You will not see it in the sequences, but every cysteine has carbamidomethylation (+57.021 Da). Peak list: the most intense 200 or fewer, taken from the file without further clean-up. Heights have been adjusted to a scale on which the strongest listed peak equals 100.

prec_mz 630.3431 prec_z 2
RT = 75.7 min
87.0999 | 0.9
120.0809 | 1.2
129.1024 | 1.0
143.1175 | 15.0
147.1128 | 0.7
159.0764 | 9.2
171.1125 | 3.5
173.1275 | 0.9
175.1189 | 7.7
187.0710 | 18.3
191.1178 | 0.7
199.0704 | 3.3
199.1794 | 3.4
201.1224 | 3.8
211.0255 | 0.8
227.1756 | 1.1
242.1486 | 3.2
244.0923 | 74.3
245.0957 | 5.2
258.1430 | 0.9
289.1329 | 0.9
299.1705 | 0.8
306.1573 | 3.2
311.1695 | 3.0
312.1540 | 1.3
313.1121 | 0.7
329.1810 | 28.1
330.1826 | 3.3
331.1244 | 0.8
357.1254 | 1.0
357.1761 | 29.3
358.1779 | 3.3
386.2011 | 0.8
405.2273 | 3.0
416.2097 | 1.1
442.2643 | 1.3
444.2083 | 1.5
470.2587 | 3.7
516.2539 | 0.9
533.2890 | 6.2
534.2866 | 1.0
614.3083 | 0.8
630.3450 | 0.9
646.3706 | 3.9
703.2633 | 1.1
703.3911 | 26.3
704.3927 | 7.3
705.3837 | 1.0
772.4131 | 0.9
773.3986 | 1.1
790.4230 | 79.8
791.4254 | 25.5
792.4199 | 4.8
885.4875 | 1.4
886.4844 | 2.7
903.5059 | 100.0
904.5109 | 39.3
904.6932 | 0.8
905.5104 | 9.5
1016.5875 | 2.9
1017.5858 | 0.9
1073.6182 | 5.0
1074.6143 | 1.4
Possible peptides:
* DAGIISGLQVMR 0.99
Formula: C53H94N16O17S | Monoisotopic mass: 1258.6704 Da | Share of listed intensity explained: 95% | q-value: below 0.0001 | From protein: Delta-aminolevulinic acid dehydratase (100120866, A0A7M7G5S9) | Residues: 492-503 | Protein's organism: Nasonia vitripennis
Peaks accounted for:
903.5059	y8
790.4230	y7
244.0923	b3
904.5109	y8 M+1
357.1761	b4
329.1810	a4
703.3911	y6
791.4254	y7 M+1
187.0710	b2
143.1175	int GI-CO
905.5104	y8 M+2
159.0764	a2
175.1189	y1
704.3927	y6 M+1
533.2890	y4
245.0957	b3 M+1
1073.6182	y10
646.3706	y5
201.1224	int IS
470.2587	b5
171.1125	int GI
199.1794	int II-CO
358.1779	b4 M+1
330.1826	a4 M+1
306.1573	y2
242.1486	int LQ
405.2273	y3
1016.5875	y9
886.4844	y8-NH3
1074.6143	y10 M+1
442.2643	a5
227.1756	int II
773.3986	y7-NH3
258.1430	int ISG
630.3450	precursor++
1017.5858	y9 M+1
772.4131	y7-H2O
516.2539	y4-NH3
173.1275	int IS-CO
289.1329	y2-NH3
614.3083	b7
299.1705	int GLQ
386.2011	int SGLQ

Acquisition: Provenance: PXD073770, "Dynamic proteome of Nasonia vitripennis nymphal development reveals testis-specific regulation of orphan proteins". In terms of species, the sample is from Nasonia vitripennis. The digesting enzyme was trypsin. Source instrument: Q Exactive HF.